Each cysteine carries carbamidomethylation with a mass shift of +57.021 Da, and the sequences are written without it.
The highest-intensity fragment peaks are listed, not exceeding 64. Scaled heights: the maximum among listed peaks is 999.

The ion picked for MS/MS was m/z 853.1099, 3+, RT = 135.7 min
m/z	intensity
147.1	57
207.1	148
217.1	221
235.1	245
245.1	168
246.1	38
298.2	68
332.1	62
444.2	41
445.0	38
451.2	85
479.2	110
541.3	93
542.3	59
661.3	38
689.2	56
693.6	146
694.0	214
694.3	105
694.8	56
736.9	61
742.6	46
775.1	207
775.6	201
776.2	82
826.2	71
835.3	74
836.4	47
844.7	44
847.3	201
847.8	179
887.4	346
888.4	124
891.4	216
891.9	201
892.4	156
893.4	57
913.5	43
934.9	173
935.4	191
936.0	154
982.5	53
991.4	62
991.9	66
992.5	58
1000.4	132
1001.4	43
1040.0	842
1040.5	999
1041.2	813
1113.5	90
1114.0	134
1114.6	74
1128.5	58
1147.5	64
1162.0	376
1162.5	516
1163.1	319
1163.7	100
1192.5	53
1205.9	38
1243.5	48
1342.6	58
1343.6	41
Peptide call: M(ox)SPFPLSPAASIVDKLPECVINR, 99%
Modified residues: oxidation on M1
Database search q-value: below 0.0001
Source protein: Rho GTPase-activating protein 10 (Arhgap10, Q6Y5D8)
Organism: Mus musculus
Stretches of unproven order: P8-I12, P17-R23
Peak annotations:
- a2, 207.1
- b2-H2O, 217.1
- b2, 235.1
- b3, 332.1
- y7++, 444.2
- a4, 451.2
- b4, 479.2
- b6, 689.2
- y19+++, 694.0
- y21+++, 775.1
- precursor-H2O+++, 847.3
- y7, 887.4
- y7 isotope, 888.4
- y16++, 891.4
- y17++, 935.4
- y18++, 991.4
- y8, 1000.4
- y8 isotope, 1001.4
- y19++, 1040.5
- y20++, 1114.0
- y9, 1128.5
- y21++, 1162.5
- y22++, 1205.9
- y10, 1243.5
- y11, 1342.6
- y11 isotope, 1343.6

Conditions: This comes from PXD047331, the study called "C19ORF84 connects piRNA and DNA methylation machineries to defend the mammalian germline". Sample from Mus musculus. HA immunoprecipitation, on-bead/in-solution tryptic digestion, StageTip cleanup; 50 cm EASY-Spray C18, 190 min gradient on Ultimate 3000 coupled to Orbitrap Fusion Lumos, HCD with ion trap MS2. Enzyme used for proteolysis: trypsin. The instrument in this experiment was Orbitrap Fusion Lumos; ions were fragmented by HCD. The fragment scans are low resolution (about ±0.5 m/z).